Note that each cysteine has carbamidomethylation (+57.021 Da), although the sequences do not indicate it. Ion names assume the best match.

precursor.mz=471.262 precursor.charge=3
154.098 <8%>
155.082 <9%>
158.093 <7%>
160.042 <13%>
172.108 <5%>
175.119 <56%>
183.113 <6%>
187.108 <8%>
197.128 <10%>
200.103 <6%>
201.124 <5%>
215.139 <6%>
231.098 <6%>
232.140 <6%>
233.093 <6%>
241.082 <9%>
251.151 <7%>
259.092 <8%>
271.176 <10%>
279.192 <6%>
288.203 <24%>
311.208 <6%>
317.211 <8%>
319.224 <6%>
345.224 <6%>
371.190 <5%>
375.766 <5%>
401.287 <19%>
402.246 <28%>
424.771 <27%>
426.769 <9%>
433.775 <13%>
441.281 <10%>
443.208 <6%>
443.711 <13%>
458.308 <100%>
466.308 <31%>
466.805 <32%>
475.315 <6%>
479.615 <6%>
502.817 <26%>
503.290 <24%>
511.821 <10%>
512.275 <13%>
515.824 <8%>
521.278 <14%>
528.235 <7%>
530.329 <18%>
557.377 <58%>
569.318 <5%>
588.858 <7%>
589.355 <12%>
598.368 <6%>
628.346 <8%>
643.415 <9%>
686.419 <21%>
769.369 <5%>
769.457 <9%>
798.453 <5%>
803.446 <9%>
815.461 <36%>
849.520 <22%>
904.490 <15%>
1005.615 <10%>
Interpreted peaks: 175.12 is y1; 288.20 is y2; 401.29 is y3; 530.33 is y4; 643.42 is y5; 803.45 is y6; 904.49 is y7; 521.28 is y8++; 628.35 is y10++; 769.37 is b6; 158.09 is y1-NH3; 271.18 is y2-NH3; 512.28 is y8-H2O++
Peptide call: K[+27.9949]TLHTCLELLR (prob. 0.75); alternatively [+27.9949]-KTLHTCLELLR (prob. 0.15)
These differ only in where the modification sits.
Protein match: Double-strand break repair protein MRE11 (MRE11, P49959)
Protein positions: 70-80
Observed mass: 1410.764 Da

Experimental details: Sample origin: Homo sapiens. Conditions of this sample: material: purified recombinant MRN complex with ATM and DNA; strain: Expi293F (expression host); treatment: BS3 crosslinking with 80 bp dsDNA, ATP and ATM; extract: in-gel trypsin digest. The digestion used trypsin. The peptides were measured on Orbitrap Exploris 480. Peaks come from MaxQuant's processed lists, in which most multiply charged fragments are given as 1+.